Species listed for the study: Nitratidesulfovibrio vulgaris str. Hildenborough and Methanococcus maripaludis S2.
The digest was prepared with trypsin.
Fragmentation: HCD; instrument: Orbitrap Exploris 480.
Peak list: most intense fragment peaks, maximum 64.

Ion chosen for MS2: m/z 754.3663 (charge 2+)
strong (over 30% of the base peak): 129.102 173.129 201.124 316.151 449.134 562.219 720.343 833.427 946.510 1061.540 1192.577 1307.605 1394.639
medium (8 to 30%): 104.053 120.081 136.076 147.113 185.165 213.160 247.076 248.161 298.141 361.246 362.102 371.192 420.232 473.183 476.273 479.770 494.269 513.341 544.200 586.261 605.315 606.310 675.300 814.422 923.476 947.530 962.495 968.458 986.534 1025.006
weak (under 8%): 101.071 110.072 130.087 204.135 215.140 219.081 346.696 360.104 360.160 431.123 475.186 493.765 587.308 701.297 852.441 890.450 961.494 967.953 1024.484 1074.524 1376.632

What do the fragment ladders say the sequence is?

The neutral mass is 1506.718 Da for the 2+ precursor at m/z 754.3663.

y-ion series, C-terminus onward, starting at 19.018 (water plus a proton):
y1 147.113: +128.095 = K
y2 248.161: +101.048 = T
y3 361.246: +113.085 = L/I
y4 476.273: +115.027 = D
y5 605.315: +129.042 = E
y6 720.343: +115.028 = D
y7 833.427: +113.084 = L/I
y8 946.510: +113.083 = L/I
y9 1061.540: +115.030 = D
y10 1192.577: +131.037 = M
y11 1307.605: +115.028 = D
y12 1394.639: +87.034 = S
From the last y ion up to MH+: 113.09 = L/I

b ions: N-terminus first, starting mass one proton (1.007):
b2 201.124: +200.117 = a gap that could be L/I + S, or T + V
b3 316.151: +115.027 = D
b5 562.219: +246.068 = a gap that could be D + M
b6 675.300: +113.081 = L/I

We match the spectrum to ISDMDILDEDITK, calculated mass 1506.712 Da. Telling L from I takes more than these masses.

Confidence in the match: 99%
Fragment assignments:
mz,ion
147.11,y1
248.16,y2
361.25,y3
476.27,y4
605.32,y5
720.34,y6
833.43,y7
946.51,y8
1061.54,y9
1192.58,y10
1307.61,y11
1394.64,y12
201.12,b2
316.15,b3
562.22,b5
675.30,b6
129.10,y1-H2O
130.09,y1-NH3
587.31,y5-H2O
1376.63,y12-H2O
298.14,b3-H2O
173.13,a2
215.14,internal IT
219.08,internal DM-CO
247.08,internal DM
360.10,internal DED
360.16,internal MDI
362.10,internal DMD
449.13,internal SDMD
475.19,internal DMDI
104.05,immonium M